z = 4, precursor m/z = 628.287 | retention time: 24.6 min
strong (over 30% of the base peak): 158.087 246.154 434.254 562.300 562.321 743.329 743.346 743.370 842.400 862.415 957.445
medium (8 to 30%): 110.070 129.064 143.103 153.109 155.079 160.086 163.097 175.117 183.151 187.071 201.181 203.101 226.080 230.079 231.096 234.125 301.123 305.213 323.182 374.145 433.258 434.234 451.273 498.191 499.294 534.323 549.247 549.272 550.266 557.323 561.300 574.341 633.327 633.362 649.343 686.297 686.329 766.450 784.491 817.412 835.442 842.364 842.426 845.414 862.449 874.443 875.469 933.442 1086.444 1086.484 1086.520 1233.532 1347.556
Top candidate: [+304.2054]-EQAGGDATENFEDVGHSTDAR
How sure: almost certain
Alternative assignments: none
Explained intensity: 43% | Cleavages seen: 14 of 20 | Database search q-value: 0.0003 | Protein: Cytochrome b5 heme-binding domain-containing protein (CYB5A, A0ABI7X656) | Observed mass: 2509.119 Da | Residues the ladder does not order: G4-D6, T8-N10, S17-D19
Peak identities: 110.070 -> immonium H; 175.117 -> y(1); 230.079 -> internal-GGD; 246.154 -> y(2); 305.213 -> intact tag; 434.254 -> b(1); 534.323 -> a(2); 549.272 -> y(5); 562.321 -> b(2); 633.362 -> b(3); 686.329 -> y(6); 743.346 -> y(7); 842.400 -> y(8); 862.415 -> b(6); 933.442 -> b(7); 957.445 -> y(9); 1086.484 -> y(10); 1233.532 -> y(11)

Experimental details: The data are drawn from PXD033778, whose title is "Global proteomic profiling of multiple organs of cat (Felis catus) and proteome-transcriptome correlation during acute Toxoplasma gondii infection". The sample derives from Felis catus. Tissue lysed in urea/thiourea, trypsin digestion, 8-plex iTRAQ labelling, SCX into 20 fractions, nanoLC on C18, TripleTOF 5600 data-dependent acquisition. Sample details: time: 7 days post-infection. Digestion enzyme: trypsin. MS/MS acquired on TripleTOF 5600.